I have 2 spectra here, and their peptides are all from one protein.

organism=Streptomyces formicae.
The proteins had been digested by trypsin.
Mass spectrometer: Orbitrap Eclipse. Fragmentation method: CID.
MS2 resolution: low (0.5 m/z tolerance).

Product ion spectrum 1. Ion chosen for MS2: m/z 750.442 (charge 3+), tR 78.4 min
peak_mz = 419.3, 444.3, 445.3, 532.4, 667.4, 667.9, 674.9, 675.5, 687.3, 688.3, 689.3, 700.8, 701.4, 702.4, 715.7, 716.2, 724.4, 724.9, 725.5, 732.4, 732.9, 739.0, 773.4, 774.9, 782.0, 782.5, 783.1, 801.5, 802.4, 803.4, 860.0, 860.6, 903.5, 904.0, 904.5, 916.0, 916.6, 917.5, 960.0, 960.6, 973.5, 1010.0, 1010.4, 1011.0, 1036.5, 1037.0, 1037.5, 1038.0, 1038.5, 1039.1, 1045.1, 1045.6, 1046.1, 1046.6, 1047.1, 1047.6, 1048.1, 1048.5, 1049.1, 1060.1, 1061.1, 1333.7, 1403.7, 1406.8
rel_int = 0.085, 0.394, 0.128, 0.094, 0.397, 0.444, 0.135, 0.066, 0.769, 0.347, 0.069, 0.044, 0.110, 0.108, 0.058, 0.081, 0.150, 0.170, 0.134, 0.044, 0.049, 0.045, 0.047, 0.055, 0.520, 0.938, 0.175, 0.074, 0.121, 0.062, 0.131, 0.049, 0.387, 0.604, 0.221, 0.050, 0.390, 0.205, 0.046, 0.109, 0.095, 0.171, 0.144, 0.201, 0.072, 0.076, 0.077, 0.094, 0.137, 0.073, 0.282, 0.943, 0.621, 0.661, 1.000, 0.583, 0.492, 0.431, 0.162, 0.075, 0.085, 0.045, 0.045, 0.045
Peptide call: [TMTpro]-NIGLVDK[TMTpro]VDGADLVGR [0.99]
Identified fragments: 419.3 b1 | 444.3 y4 | 445.3 y4 13C | 532.4 b2 | 667.4 y10(2+) | 674.9 b7(2+) | 687.3 y7 | 688.3 y7 13C | 724.4 b8(2+) | 782.0 b9(2+) | 802.4 y8 | 803.4 y8 13C | 860.0 y14(2+) | 904.0 b12(2+) | 916.0 y15(2+) | 916.6 b6 | 917.5 b6 13C | 960.0 b13(2+) | 1010.0 b14(2+) | 1038.5 b15(2+) | 1333.7 y10

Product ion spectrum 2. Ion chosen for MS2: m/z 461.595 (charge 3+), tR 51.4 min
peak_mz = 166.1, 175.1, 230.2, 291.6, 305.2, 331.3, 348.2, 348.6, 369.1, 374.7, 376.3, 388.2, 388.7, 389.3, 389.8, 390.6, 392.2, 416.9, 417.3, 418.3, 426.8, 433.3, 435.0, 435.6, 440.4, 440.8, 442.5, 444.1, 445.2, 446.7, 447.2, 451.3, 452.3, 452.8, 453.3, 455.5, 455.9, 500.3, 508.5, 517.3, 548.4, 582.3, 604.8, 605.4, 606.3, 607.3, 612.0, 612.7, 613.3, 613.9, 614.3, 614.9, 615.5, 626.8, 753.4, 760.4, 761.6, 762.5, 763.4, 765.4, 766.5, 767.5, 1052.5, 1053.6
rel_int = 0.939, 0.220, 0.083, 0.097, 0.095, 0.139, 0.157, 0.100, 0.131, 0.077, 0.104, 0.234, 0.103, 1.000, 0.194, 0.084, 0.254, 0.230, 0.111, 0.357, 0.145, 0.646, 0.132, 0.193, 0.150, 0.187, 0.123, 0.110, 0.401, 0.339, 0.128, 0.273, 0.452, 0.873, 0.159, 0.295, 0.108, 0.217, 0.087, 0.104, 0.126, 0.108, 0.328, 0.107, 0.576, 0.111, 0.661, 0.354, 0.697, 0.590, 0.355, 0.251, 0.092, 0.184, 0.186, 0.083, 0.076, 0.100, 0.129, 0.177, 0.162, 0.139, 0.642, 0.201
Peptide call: [TMTpro]-TAEFIADRR [0.99]
Identified fragments: 166.1 y2(2+) | 175.1 y1 | 331.3 y2 | 389.3 y6(2+) | 455.9 parent-H2O(3+) | 517.3 y4 | 604.8 b8(2+) | 606.3 b3 | 607.3 b3 13C | 753.4 b4 | 1052.5 b7 | 1053.6 b7 13C

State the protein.
Siderophore synthetase superfamily, group A, Siderophore synthetase large component, acetyltransferase (KY5_5927, A0A291QHM7).

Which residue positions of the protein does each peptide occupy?
NIGLVDKVDGADLVGR (206-221), TAEFIADRR (229-237).

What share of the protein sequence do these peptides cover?
Coverage by residue: 25 of 697 (4%).